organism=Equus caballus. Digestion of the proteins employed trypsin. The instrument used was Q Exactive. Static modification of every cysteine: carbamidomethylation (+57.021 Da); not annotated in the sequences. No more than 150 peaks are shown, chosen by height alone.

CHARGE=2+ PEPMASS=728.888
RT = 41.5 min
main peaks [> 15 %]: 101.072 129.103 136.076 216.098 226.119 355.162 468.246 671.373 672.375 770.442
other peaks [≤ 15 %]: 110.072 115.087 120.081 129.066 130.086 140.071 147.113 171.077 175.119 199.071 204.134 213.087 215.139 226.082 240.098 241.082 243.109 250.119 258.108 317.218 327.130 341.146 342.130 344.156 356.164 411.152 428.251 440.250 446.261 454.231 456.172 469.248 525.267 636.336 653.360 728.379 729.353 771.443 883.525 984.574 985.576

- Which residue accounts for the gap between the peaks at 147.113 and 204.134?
  Measured gap 57.021 versus residue mass 57.021: a match to glycine (G).

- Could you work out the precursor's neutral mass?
  A neutral mass of 1455.761 Da follows from (m/z − 1.00728) × 2.

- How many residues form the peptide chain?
  13 residues.

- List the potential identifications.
  TNQETLVPQEIGK [99%]

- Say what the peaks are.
  147.113 (y(1)), 204.134 (y(2)), 317.218 (y(3)), 446.261 (y(4)), 671.373 (y(6)), 770.442 (y(7)), 883.525 (y(8)), 984.574 (y(9)), 216.098 (b(2)), 344.156 (b(3)), 129.103 (y(1)-H2O), 130.086 (y(1)-NH3), 428.251 (y(4)-H2O), 653.360 (y(6)-H2O), 199.071 (b(2)-NH3), 327.130 (b(3)-NH3), 456.172 (b(4)-NH3), 215.139 (TL internal), 226.119 (PQ internal), 240.098 (QE-H2O internal), 243.109 (NQ internal), 258.108 (QE internal), 355.162 (PQE internal), 454.231 (VPQE internal), 468.246 (PQEI internal), 525.267 (PQEIG internal), 101.072 (imm(Q)), 356.164 (PQE internal iso1), 469.248 (PQEI internal iso1), 672.375 (y(6) iso1), 771.443 (y(7) iso1), 985.576 (y(9) iso1)

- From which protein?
  Niban apoptosis regulator 1 (NIBAN1, A0A9L0THA7), residues 735 to 747.